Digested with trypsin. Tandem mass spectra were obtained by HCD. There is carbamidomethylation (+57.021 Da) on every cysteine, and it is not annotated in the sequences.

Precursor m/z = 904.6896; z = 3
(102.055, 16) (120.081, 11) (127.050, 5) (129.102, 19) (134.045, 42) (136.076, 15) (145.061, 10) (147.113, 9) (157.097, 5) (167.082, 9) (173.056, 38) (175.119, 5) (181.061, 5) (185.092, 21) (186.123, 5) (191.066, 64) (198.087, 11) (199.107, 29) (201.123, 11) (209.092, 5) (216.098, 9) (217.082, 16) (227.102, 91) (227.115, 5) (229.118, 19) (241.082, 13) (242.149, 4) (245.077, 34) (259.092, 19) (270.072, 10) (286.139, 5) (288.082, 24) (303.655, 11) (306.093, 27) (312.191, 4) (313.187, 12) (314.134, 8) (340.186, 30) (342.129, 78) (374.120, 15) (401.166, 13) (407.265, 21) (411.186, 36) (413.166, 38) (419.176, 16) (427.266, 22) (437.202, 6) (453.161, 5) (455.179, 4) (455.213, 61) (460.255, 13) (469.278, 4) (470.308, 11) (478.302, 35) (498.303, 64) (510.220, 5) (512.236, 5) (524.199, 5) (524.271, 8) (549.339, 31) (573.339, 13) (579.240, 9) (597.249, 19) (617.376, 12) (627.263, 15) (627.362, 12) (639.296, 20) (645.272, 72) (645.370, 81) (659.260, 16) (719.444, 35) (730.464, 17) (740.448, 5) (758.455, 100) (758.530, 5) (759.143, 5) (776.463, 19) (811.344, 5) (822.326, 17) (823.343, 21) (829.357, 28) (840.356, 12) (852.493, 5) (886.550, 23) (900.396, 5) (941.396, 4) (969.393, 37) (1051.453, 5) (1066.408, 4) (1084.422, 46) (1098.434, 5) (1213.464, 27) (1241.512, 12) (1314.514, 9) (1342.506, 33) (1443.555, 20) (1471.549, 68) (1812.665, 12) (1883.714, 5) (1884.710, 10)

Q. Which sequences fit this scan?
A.
1) DEEERYFDEEEPEDAPSPELDGD 99%

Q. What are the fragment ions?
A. 102.055 [E immonium], 120.081 [F immonium], 134.045 [y1], 136.076 [Y immonium], 173.056 [y2-H2O], 191.066 [y2], 217.082 [a2], 245.077 [b2], 286.139 [int(LDG)], 288.082 [y3-H2O], 306.093 [y3], 314.134 [int(SPE)], 340.186 [int(PEL)], 342.129 [int(PED)], 374.120 [b3], 401.166 [y4-H2O], 411.186 [int(PSPE)], 413.166 [int(PEDA)], 419.176 [y4], 455.213 [int(PELD)], 510.220 [int(PEDAP)], 512.236 [int(PELDG)], 524.271 [int(PSPEL)], 597.249 [int(PEDAPS)], 627.263 [y6-H2O], 639.296 [int(PSPELD)], 645.272 [y6], 659.260 [b5], 811.344 [y8-H2O], 822.326 [b6], 829.357 [y8], 900.396 [y9], 941.396 [a7], 969.393 [b7], 1066.408 [b8-H2O], 1084.422 [b8], 1213.464 [b9], 1241.512 [y12], 1314.514 [a10], 1342.506 [b10], 1443.555 [a11], 1471.549 [b11], 1812.665 [b14], 1883.714 [b15], 1884.710 [b15 M+1]

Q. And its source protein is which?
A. Coiled-coil domain-containing protein 97 (CCDC97, Q96F63, Homo sapiens), residues 321 to 343.

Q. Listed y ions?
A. y1, y2, y3, y4, y6, y8, y9 and y12.